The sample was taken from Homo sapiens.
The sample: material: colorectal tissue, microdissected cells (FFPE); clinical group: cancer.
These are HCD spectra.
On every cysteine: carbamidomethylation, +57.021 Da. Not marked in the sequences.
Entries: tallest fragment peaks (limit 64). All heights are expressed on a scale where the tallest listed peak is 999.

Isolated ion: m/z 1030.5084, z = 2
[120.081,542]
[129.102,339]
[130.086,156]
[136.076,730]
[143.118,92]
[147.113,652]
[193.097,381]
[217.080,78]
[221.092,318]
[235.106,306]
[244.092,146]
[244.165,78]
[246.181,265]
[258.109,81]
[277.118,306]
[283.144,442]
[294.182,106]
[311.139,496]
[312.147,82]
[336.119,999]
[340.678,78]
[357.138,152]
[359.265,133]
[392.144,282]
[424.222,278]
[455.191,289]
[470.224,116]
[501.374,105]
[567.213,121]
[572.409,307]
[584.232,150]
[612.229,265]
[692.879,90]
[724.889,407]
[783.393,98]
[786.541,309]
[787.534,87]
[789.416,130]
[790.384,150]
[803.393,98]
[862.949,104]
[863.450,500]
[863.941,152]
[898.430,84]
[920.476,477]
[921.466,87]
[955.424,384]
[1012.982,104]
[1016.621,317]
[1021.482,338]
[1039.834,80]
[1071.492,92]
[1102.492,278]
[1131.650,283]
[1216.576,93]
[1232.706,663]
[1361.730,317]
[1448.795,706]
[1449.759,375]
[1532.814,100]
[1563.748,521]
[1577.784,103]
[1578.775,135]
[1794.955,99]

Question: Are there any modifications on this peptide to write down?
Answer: Yes, the peptide has carbamylation on the N-terminus.

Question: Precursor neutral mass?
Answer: From (m/z − 1.00728) × 2 we get 2059.002 Da.

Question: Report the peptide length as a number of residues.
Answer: The peptide is 17 residues long.

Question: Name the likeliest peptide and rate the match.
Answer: [+43.0058]-YEFESETDTETIAKLIK
P(correct): 0.99

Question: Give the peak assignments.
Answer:
147.11	y1
501.37	y4
572.41	y5
786.54	y7
1016.62	y9
1131.65	y10
1232.71	y11
1361.73	y12
1448.80	y13
724.89	y13 2+
789.42	y14 2+
862.95	y15 2+
336.12	b2
612.23	b4
129.10	y1-H2O
130.09	y1-NH3
455.19	a3
584.23	a4
1021.48	prec-H2O 2+
217.08	internal ES
277.12	internal EF
120.08	imm F
136.08	imm Y

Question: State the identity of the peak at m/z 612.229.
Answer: m/z 612.229, ion b4, the first 4 residues (YEFE), charge 1+.

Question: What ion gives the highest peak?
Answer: mz=336.119; ion=b2; description=the first 2 residues (YE), charge 1+

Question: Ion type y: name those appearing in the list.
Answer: y1, y4, y5, y7, y9, y10, y11, y12, y13, y14 and y15.

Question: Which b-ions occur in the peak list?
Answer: b2 and b4.